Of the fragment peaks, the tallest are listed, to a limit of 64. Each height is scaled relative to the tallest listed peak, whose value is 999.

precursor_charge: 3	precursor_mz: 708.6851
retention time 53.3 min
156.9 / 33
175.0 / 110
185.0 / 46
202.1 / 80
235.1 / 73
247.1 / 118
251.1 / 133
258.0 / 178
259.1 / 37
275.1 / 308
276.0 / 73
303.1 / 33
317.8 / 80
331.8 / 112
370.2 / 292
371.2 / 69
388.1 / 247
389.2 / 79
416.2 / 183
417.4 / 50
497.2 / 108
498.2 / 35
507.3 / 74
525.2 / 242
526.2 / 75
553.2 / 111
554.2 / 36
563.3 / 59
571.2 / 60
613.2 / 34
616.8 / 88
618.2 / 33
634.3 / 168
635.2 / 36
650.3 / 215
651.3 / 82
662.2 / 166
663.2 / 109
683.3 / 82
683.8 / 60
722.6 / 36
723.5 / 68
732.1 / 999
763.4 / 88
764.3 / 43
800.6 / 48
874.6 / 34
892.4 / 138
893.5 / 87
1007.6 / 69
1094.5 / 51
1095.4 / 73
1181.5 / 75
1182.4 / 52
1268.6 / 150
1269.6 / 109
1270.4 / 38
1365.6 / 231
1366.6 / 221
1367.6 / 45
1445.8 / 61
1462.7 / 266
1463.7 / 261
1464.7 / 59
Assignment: HHLHHPPSSSDEISQFLR
P(correct): 99%
Molecular formula: C93H138N30O28
Theoretical neutral mass: 2123.0297 Da
Precursor mass error: +1.8 ppm
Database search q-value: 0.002
Specificity: one end was not made by the enzyme
Fragment ions:
y1	175.0
y4	563.3
y5	650.3
y6	763.4
y7	892.4
y8	1007.6
y9	1094.5
y10	1181.5
y11	1268.6
y12	1365.6
y12^2	683.3
y13	1462.7
y13^2	732.1
y14^2	800.6
b2	275.1
b3	388.1
b4	525.2
b5	662.2
b5^2	331.8
b11^2	616.8
b2-17	258.0
b3-18	370.2
a2	247.1
a4	497.2
a5	634.3
b3-18 M+1	371.2
b3 M+1	389.2
b4 M+1	526.2
y5 M+1	651.3
y6 M+1	764.3
y7 M+1	893.5
y10 M+1	1182.4
y11 M+1	1269.6
y12 M+1	1366.6
y13 M+1	1463.7

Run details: The sample material stems from Arabidopsis thaliana. Experimental condition: material: inflorescence. Proteolysis: trypsin. Fragmentation by HCD; spectra measured on Orbitrap Fusion. Fragment masses are of low resolution, good to about 0.5 m/z.